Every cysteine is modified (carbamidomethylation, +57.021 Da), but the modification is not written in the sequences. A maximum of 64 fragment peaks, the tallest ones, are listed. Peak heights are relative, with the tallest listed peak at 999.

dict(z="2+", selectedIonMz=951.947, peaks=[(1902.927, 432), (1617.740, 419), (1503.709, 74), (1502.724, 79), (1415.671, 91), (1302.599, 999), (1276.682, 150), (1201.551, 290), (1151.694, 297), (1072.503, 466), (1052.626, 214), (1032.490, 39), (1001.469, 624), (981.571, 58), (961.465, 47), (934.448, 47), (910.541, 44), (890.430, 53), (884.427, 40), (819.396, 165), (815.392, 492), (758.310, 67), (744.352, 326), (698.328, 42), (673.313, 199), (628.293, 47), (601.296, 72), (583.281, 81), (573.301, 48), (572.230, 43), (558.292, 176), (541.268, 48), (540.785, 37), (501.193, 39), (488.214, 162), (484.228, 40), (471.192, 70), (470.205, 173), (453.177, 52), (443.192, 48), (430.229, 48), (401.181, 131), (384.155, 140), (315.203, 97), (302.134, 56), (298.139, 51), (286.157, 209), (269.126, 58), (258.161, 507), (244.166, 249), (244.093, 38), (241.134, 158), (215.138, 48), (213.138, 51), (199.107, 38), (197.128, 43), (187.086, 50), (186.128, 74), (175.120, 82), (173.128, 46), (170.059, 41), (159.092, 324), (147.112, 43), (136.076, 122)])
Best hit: WVDSITEAWAADQDAPK
Confidence: 99%
Other contenders: none in contention
PTMs: none
Elemental formula: C85H123N21O29
Monoisotopic mass: 1901.8796 Da
Explained intensity: 69%
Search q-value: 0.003
Protein match: Glucose-6-phosphate 1-dehydrogenase (zwf, A0A144H1I3)
Location: 448-464
Observed mass: 1901.879 Da
Stretches of unproven order: W1-V2
Fragment assignments: y1 = 147.112, y2 = 244.166, y3 = 315.203, y4 = 430.229, y5 = 558.292, y6 = 673.313, y7 = 744.352, y8 = 815.392, y9 = 1001.469, y10 = 1072.503, y11 = 1201.551, y12 = 1302.599, y13 = 1415.671, y14 = 1502.724, y15 = 1617.740, b2 = 286.157, b3 = 401.181, b4 = 488.214, b5 = 601.296, y5-NH3 = 541.268, b4-H2O = 470.205, b5-H2O = 583.281, b8-H2O = 884.427, a2 = 258.161, a5 = 573.301, int IT-H2O = 197.128, int IT = 215.138, int DQ = 244.093, int VDS = 302.134, imm W = 159.092, y14 13C = 1503.709

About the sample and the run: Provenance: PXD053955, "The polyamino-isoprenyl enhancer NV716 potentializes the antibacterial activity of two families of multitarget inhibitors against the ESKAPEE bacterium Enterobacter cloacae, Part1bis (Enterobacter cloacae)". Species of origin: Enterobacter cloacae. The sample: strain: ATCC 23355; material: cell lysate; extract: streptavidin enrichment of click-labelled proteins. The peptides result from digestion with trypsin. The experiment used Q Exactive Plus as its mass spectrometer. Charge deconvolution was applied to those fragments whose charge was readable.